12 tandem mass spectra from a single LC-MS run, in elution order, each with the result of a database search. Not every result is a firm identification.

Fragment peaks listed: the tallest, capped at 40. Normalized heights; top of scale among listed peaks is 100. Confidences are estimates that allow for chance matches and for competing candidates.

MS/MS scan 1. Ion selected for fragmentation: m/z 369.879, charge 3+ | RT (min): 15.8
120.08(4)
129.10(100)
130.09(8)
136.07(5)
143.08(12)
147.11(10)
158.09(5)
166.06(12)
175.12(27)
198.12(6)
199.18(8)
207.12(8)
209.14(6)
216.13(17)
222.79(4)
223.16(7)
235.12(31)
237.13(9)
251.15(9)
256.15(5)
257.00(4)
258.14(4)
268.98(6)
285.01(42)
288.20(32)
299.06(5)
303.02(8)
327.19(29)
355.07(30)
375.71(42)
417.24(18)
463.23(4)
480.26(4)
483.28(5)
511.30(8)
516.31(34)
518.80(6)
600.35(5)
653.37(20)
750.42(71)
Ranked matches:
1. AASKPHVEIR (almost certain, 99%)
Peak assignments:
m/z 175.12: y(1)
m/z 288.20: y(2)
m/z 417.24: y(3)
m/z 516.31: y(4)
m/z 653.37: y(5)
m/z 327.19: y(5)^2
m/z 750.42: y(6)
m/z 375.71: y(6)^2
m/z 483.28: y(8)^2
m/z 518.80: y(9)^2
m/z 143.08: b(2)
m/z 158.09: y(1)-NH3
m/z 198.12: int(SK-H2O)
m/z 207.12: int(PH-CO)
m/z 209.14: int(HV-CO)
m/z 216.13: int(SK)
m/z 235.12: int(PH)
m/z 237.13: int(HV)
m/z 463.23: int(PHVE)

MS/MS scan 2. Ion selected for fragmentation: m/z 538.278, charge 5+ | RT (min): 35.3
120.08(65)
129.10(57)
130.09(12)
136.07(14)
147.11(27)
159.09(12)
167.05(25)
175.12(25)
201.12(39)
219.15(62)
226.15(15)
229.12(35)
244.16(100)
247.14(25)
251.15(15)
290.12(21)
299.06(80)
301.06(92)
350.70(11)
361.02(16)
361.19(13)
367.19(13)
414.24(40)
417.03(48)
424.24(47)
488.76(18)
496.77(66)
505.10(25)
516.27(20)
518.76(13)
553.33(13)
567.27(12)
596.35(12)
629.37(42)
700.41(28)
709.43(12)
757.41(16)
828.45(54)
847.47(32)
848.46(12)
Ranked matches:
1. SVRPIHSSMSSPAISIHEVGHTGATK as its M+1 isotope (about even, 50%)
2. anything else (about even, 50%)
Peak assignments:
m/z 147.11: y(1)
m/z 518.76: y(10)^2
m/z 129.10: y(1)-H2O
m/z 130.09: y(1)-NH3

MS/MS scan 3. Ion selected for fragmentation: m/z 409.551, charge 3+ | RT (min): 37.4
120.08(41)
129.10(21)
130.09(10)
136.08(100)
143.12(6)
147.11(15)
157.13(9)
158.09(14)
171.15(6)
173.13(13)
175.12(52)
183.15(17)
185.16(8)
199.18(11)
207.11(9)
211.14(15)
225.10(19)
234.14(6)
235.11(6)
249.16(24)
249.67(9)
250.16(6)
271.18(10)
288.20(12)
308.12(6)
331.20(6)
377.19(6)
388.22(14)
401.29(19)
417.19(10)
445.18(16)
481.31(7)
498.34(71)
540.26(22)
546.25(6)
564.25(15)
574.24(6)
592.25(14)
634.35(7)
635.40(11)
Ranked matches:
1. HSGYFHPLLR (almost certain, 99%)
Peak assignments:
m/z 175.12: y(1)
m/z 288.20: y(2)
m/z 401.29: y(3)
m/z 498.34: y(4)
m/z 249.67: y(4)^2
m/z 635.40: y(5)
m/z 225.10: b(2)
m/z 445.18: b(4)
m/z 592.25: b(5)
m/z 158.09: y(1)-NH3
m/z 271.18: y(2)-NH3
m/z 481.31: y(4)-NH3
m/z 574.24: b(5)-H2O
m/z 417.19: a(4)
m/z 564.25: a(5)
m/z 183.15: int(PL-CO)
m/z 211.14: int(PL)
m/z 308.12: int(SGY)
m/z 120.08: immonium F
m/z 136.08: immonium Y

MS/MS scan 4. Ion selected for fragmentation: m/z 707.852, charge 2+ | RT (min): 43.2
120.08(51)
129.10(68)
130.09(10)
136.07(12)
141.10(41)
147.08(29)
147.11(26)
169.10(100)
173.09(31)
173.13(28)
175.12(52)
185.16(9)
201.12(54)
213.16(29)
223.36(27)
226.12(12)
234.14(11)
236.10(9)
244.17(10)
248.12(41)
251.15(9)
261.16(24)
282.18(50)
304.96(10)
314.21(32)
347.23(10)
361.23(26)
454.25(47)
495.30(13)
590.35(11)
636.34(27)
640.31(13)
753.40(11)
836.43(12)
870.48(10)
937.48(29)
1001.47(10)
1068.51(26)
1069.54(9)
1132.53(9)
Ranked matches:
1. PAIMTM(+15.99)LADHAAR as its M+1 isotope (highly likely, 95%)
Peak assignments:
m/z 175.12: y(1)
m/z 454.25: y(4)
m/z 640.31: y(6)
m/z 753.40: y(7)
m/z 1001.47: y(9)
m/z 1132.53: y(10)
m/z 169.10: b(2)
m/z 282.18: b(3)
m/z 836.43: y(8)-CH4SO
m/z 937.48: y(9)-CH4SO
m/z 141.10: a(2)

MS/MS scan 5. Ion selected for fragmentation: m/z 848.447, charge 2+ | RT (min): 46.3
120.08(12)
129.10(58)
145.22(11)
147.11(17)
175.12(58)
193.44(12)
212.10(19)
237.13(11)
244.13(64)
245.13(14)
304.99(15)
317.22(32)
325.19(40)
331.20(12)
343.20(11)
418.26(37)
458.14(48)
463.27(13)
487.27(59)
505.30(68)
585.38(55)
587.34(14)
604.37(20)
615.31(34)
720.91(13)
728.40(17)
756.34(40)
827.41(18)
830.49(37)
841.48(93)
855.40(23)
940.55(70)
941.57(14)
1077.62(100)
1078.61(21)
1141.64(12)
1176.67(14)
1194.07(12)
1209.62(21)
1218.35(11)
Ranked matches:
1. GFGGSNVHVILQPNTR (almost certain, 99%)
Peak assignments:
m/z 175.12: y(1)
m/z 487.27: y(4)
m/z 615.31: y(5)
m/z 728.40: y(6)
m/z 841.48: y(7)
m/z 940.55: y(8)
m/z 1077.62: y(9)
m/z 1176.67: y(10)
m/z 756.34: b(8)
m/z 855.40: b(9)
m/z 1209.62: b(12)
m/z 827.41: a(9)
m/z 212.10: int(PN)
m/z 237.13: int(VH)
m/z 120.08: immonium F

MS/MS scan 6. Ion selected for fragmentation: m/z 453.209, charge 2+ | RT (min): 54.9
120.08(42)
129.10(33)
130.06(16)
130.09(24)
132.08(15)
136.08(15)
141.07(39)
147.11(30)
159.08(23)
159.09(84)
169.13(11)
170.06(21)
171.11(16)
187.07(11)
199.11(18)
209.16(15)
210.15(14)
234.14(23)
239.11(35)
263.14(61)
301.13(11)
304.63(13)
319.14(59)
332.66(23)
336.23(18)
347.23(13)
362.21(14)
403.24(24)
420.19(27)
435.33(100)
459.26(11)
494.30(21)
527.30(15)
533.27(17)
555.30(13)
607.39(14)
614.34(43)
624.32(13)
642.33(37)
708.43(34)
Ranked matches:
1. ADWLTHY (about even, 60%)
2. anything else (about even, 40%)
Peak assignments:
m/z 319.14: y(2)
m/z 420.19: y(3)
m/z 533.27: y(4)
m/z 187.07: b(2)
m/z 301.13: y(2)-H2O
m/z 159.08: a(2)
m/z 136.08: immonium Y
m/z 159.09: immonium W

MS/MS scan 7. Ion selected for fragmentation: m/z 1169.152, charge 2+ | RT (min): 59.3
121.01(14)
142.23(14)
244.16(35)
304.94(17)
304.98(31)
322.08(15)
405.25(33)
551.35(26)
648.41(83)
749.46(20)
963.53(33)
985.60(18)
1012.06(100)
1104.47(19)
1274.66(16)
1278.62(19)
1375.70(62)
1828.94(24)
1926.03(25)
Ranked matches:
1. VTIPPPSSSVAISNHVTPPPIPK as its M+2 isotope (less likely, 35%)
2. VTIPPPSSSVAISN(+0.98)HVTPPPIPK as its M+1 isotope (less likely, 25%)
3. anything else (about even, 40%)
Peak assignments for the first candidate:
m/z 244.16: y(2)
m/z 551.35: y(5)
m/z 648.41: y(6)
m/z 749.46: y(7)
m/z 985.60: y(9)
m/z 405.25: int(IPPP)

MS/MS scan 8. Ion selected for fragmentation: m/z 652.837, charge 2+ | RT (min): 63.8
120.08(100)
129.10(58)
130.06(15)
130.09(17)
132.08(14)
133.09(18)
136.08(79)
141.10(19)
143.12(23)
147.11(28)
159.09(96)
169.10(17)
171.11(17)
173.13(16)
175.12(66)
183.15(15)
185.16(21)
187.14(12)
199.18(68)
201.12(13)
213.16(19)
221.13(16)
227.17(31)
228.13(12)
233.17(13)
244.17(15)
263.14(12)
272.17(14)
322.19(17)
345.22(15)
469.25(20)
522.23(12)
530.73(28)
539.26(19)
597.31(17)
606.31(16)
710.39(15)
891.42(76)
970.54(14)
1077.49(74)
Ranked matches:
1. ILWGNNHFFR as its M+1 isotope (almost certain, 99%)
Peak assignments:
m/z 175.12: y(1)
m/z 322.19: y(2)
m/z 469.25: y(3)
m/z 606.31: y(4)
m/z 891.42: y(7)
m/z 1077.49: y(8)
m/z 539.26: y(8)^2
m/z 227.17: b(2)
m/z 530.73: y(8)-NH3^2
m/z 199.18: a(2)
m/z 120.08: immonium F
m/z 159.09: immonium W

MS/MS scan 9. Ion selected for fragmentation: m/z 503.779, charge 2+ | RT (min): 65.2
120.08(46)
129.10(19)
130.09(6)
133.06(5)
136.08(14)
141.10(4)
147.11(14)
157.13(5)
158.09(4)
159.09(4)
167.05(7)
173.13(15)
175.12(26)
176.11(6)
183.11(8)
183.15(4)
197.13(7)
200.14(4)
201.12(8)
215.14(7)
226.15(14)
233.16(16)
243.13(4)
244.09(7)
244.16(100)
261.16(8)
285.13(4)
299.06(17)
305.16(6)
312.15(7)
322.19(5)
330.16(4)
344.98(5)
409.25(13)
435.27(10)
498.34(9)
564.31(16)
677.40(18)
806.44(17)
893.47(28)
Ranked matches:
1. LSEIELFR (almost certain, 99%)
Peak assignments:
m/z 175.12: y(1)
m/z 322.19: y(2)
m/z 435.27: y(3)
m/z 564.31: y(4)
m/z 677.40: y(5)
m/z 806.44: y(6)
m/z 893.47: y(7)
m/z 201.12: b(2)
m/z 330.16: b(3)
m/z 158.09: y(1)-NH3
m/z 305.16: y(2)-NH3
m/z 183.11: b(2)-H2O
m/z 312.15: b(3)-H2O
m/z 173.13: a(2)
m/z 215.14: int(EI-CO)
m/z 233.16: int(LF-CO)
m/z 243.13: int(EI)
m/z 261.16: int(LF)
m/z 120.08: immonium F

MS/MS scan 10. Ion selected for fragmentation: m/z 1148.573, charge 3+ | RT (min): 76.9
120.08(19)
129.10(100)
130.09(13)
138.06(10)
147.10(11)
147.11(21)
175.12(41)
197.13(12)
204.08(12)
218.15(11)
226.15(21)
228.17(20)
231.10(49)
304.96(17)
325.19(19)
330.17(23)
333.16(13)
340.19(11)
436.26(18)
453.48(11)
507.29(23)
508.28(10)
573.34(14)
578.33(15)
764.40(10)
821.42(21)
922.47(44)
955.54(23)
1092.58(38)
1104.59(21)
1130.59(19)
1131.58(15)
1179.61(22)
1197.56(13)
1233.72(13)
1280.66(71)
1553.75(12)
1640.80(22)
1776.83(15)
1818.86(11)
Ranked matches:
1. TEVKPSTVISGNSSSNNVSSSVTSGLTGWAAFAAK as its M+2 isotope (highly likely, 90%)
Peak assignments:
m/z 147.11: y(1)
m/z 218.15: y(2)
m/z 436.26: y(4)
m/z 507.29: y(5)
m/z 578.33: y(6)
m/z 764.40: y(7)
m/z 821.42: y(8)
m/z 922.47: y(9)
m/z 1092.58: y(11)
m/z 1179.61: y(12)
m/z 1280.66: y(13)
m/z 1640.80: y(17)
m/z 231.10: b(2)
m/z 330.17: b(3)
m/z 955.54: b(9)
m/z 129.10: y(1)-H2O
m/z 130.09: y(1)-NH3
m/z 226.15: int(KP)
m/z 228.17: int(VK)
m/z 120.08: immonium F

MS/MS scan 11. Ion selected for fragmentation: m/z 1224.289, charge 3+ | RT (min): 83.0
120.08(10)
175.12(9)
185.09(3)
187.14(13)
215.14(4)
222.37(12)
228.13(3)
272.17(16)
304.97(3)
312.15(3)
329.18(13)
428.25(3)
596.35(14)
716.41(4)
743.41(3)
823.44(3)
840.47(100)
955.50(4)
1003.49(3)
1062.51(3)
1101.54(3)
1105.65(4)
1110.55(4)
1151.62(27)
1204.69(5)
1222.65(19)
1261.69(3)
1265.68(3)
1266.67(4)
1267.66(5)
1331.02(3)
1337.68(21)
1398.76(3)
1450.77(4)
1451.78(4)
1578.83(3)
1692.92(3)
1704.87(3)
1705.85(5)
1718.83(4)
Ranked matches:
1. TLNVNSLLHIVGHGDFQMNQIDAPVDPFPLNPR as its M+2 isotope (highly likely, 95%)
Peak assignments:
m/z 175.12: y(1)
m/z 272.17: y(2)
m/z 596.35: y(5)
m/z 743.41: y(6)
m/z 840.47: y(7)
m/z 955.50: y(8)
m/z 1151.62: y(10)
m/z 1222.65: y(11)
m/z 1337.68: y(12)
m/z 1450.77: y(13)
m/z 1578.83: y(14)
m/z 215.14: b(2)
m/z 329.18: b(3)
m/z 428.25: b(4)
m/z 1105.65: b(10)
m/z 1204.69: b(11)
m/z 1398.76: b(13)
m/z 823.44: y(7)-NH3
m/z 312.15: b(3)-NH3
m/z 1101.54: b(20)-NH3^2
m/z 187.14: a(2)
m/z 228.13: int(LN)
m/z 120.08: immonium F
m/z 1451.78: y(13) 13C

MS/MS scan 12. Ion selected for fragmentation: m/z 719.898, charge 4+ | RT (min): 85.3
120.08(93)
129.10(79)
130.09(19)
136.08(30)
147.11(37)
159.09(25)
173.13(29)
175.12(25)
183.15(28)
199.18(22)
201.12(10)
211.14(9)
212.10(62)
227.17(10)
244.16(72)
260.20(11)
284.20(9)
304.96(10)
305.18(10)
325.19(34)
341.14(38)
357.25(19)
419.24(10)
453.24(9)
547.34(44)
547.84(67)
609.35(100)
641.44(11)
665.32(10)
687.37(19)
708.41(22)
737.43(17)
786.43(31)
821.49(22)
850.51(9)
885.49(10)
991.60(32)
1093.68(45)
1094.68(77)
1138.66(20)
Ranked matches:
1. TKELGSAVVPQDPLNWFGILVPHSLR as its M+3 isotope (highly likely, 90%)
Peak assignments:
m/z 175.12: y(1)
m/z 609.35: y(5)
m/z 305.18: y(5)^2
m/z 708.41: y(6)
m/z 821.49: y(7)
m/z 991.60: y(9)
m/z 1138.66: y(10)
m/z 687.37: b(7)
m/z 786.43: b(8)
m/z 885.49: b(9)
m/z 284.20: int(GIL)
m/z 325.19: int(VPQ)
m/z 341.14: int(PQD)
m/z 665.32: int(PQDPLN)
m/z 120.08: immonium F
m/z 159.09: immonium W

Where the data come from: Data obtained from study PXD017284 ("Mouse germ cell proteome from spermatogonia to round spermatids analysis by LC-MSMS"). The material is from Mus musculus. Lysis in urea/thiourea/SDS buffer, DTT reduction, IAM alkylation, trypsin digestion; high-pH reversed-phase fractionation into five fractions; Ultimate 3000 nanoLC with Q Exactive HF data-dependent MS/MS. The sample was digested using trypsin. Which instrument and fragmentation? Q Exactive HF and HCD.